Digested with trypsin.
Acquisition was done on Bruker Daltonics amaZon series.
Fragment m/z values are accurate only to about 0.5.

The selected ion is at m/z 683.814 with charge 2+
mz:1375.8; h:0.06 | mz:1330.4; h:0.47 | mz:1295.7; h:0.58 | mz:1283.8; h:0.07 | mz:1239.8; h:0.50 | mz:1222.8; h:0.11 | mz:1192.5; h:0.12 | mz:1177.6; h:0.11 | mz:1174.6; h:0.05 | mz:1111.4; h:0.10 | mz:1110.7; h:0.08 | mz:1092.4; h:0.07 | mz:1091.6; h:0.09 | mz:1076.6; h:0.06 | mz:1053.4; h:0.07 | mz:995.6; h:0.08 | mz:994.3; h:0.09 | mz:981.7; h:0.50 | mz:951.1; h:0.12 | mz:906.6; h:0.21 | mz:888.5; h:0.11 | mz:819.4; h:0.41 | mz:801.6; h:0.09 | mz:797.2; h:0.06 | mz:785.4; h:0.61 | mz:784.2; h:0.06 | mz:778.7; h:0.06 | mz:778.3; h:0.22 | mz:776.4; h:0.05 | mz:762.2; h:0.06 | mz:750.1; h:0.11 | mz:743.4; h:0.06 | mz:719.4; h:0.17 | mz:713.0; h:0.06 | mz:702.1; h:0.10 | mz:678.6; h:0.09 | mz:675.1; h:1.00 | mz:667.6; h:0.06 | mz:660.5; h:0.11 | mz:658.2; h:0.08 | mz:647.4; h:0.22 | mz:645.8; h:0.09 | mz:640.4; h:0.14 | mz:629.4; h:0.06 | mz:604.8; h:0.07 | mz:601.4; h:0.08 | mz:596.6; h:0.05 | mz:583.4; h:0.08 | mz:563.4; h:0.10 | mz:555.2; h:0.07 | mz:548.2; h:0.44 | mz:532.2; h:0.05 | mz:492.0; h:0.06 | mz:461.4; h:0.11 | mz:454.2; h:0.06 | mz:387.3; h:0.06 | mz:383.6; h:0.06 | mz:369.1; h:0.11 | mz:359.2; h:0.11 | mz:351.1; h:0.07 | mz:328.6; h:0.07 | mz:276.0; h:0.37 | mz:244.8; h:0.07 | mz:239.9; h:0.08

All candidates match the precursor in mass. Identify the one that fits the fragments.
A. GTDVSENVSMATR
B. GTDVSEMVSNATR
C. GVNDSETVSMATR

Option B. Matched b and y fragment ions: 7 for A, 12 for B and 5 for C.

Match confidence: high, 98%
Fragment ions:
y2 276.0
y8++ 454.2
y4 461.4
y5 548.2
y11++ 604.8
y6-H2O 629.4
y6 647.4
parent-H2O++ 675.1
y7 778.3
b8 819.4
b9-H2O 888.5
b9 906.6
y9 994.3
y10-NH3 1076.6
b11 1091.6
b11 13C 1092.4
b12-H2O 1174.6
b12 1192.5